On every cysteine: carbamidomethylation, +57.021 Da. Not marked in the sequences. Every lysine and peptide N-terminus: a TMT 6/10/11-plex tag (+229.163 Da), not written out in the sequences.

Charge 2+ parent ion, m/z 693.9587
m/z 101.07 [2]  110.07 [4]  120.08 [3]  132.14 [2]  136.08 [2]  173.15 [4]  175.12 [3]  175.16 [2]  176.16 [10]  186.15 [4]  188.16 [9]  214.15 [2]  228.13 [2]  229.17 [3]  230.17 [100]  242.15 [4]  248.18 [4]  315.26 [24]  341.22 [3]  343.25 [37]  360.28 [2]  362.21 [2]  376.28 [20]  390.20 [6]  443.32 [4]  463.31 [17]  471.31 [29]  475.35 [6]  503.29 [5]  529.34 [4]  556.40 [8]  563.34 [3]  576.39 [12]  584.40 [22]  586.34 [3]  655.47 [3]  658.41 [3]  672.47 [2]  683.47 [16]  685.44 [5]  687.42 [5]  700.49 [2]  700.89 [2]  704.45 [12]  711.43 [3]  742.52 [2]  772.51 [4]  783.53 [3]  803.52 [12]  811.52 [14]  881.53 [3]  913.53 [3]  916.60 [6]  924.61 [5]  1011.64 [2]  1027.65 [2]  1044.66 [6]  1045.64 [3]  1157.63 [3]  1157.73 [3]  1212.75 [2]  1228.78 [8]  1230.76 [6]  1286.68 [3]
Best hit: LQLVQLSK
Confidence: very high, 99%
Alternative assignments: none
Mods: only the fixed ones | Chemical formula: C58[13C]8H117N13[15N]2O16 | Backbone bonds with an ion: 7 of 7 | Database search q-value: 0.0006 | Protein: Protein O-glucosyltransferase 3 (POGLUT3, Q7Z4H8) | Protein positions: 323-330 | Organism: Homo sapiens | Measured neutral mass: 1385.903 Da
Ion assignments:
376.28 y1 +K
463.31 y2 +S
576.39 y3 +L
704.45 y4 +Q
803.52 y5 +V
916.60 y6 +L
1044.66 y7 +Q
343.25 b1 +L
471.31 b2 +Q
584.40 b3 +L
683.47 b4 +V
811.52 b5 +Q
924.61 b6 +L
1011.64 b7 +S
687.42 y4-NH3
315.26 a1
443.32 a2
556.40 a3
655.47 a4
783.53 a5
214.15 int(QL-CO)
228.13 int(VQ)
242.15 int(QL)
341.22 int(QLV)
101.07 Imm-Q
230.17 intact tag

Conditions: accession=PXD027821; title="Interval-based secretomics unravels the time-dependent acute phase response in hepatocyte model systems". Organism of origin: Homo sapiens. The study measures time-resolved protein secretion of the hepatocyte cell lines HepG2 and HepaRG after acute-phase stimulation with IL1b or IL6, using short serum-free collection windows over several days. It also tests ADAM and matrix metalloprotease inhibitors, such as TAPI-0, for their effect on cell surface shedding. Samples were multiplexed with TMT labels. Recorded for this sample: material: secretome (cell culture supernatant). enzyme=trypsin. The mass spectrometer used for acquisition was Q Exactive.